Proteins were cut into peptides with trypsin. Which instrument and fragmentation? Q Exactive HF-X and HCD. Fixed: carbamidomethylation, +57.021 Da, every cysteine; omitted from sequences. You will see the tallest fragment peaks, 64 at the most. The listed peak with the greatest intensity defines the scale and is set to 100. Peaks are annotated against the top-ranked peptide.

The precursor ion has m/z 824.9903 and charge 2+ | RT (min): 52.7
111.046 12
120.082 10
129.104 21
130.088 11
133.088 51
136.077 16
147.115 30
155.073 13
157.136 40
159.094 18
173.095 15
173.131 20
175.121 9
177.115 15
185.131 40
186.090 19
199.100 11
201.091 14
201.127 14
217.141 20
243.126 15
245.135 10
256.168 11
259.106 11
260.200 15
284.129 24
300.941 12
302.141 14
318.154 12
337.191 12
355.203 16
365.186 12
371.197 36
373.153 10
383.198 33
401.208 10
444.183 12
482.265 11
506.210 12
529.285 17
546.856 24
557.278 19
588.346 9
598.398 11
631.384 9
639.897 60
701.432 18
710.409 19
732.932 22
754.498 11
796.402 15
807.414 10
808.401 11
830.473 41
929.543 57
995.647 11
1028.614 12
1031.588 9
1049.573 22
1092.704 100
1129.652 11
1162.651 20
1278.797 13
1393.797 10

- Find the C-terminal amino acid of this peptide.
  K (lysine).

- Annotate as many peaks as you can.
  - y9, 1092.704
- y10^2, 639.897
- b2, 185.131
- a2, 157.136
- b4, 371.197
- y1, 147.115
- y9^2, 546.856
- y12^2, 732.932
- y1-18, 129.104
- b5, 557.278
- Imm-W, 159.094
- a5, 529.285
- y2, 260.200
- y10, 1278.797
- y8, 995.647
- y5, 598.398
- y6, 754.498
- b3, 256.168
- y1-17, 130.088
- int. ADW, 373.153
- y11, 1393.797
- y10-17^2, 631.384

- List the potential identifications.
  1) AIADWPLQRPQLLK, 99%